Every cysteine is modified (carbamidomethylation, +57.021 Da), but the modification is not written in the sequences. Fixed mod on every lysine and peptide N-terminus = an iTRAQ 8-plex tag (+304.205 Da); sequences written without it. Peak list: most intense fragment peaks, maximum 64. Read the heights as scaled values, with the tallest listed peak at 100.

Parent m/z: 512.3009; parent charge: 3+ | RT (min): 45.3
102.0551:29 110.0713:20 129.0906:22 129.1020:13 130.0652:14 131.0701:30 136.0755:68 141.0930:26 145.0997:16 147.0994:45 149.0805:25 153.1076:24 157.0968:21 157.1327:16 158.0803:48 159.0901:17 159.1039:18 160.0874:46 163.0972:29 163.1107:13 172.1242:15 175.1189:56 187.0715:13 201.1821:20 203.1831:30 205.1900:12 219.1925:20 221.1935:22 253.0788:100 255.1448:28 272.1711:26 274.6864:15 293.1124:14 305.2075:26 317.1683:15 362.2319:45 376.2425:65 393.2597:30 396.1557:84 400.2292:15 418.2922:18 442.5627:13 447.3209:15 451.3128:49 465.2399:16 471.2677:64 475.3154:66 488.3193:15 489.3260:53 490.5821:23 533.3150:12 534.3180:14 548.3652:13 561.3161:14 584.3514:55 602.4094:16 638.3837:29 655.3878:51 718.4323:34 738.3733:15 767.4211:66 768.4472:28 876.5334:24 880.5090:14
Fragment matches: 102.0551 [imm. E]; 136.0755 [imm. Y]; 175.1189 [y1]; 255.1448 [y2-NH3]; 272.1711 [y2]; 362.2319 [b1]; 400.2292 [y3]; 447.3209 [a2]; 471.2677 [y4]; 475.3154 [b2]; 584.3514 [y5]; 638.3837 [b3]; 655.3878 [y6]; 767.4211 [b4]; 880.5090 [b5]
Likeliest peptide: GIYELAIAQPR
Chance of being right: 99%
PTMs: only the fixed ones
Chemical formula: C63[13C]7H115N18[15N]O19
Theoretical neutral mass: 1533.8822 Da
Mass error: -0.9 ppm
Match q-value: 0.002
Source protein: Putative crooked neck-like protein 1-like (C7M84_013674, A0A423SVF3)
Location: 496-506
Neutral mass: 1533.881 Da

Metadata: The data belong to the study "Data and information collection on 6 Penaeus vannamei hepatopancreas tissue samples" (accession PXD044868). Source organism: Penaeus vannamei. The sample: material: hepatopancreas; treatment: white spot syndrome virus infection; time: 12 h post infection. Proteolysis was carried out with trypsin. The measurements were made on Q Exactive HF.